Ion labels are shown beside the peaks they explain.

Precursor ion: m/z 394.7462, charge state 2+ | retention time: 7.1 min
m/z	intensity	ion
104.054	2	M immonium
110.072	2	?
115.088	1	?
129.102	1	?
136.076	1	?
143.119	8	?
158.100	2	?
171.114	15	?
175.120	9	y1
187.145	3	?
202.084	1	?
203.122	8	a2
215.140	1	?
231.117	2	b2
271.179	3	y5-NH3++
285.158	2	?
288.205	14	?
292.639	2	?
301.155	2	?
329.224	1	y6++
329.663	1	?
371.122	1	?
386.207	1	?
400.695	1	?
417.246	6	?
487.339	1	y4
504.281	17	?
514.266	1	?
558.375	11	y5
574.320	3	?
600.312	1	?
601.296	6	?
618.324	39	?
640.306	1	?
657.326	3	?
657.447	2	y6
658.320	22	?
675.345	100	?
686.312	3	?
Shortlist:
1) MVAALKR (0.80)
2) MVAAKLR (0.05)
Probable co-eluting peptide: LGNSEIR [z=2] - 171.114 (b2), 285.158 (b3), 288.205 (y2), 417.246 (y3), 504.281 (y4), 618.324 (y5), 675.345 (y6)

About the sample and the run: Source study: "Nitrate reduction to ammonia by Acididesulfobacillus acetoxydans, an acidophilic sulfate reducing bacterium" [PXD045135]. Sample organism: Acididesulfobacillus acetoxydans. Experimental condition: strain: DSM 29876; material: cells; medium: anoxic basal medium with glycerol and yeast extract; time: mid-exponential phase; treatment: sulfate as electron acceptor (20 mM sulfate). Protein digestion was performed with trypsin. The fragmentation method was HCD, and the measurements were made on Orbitrap Exploris 480.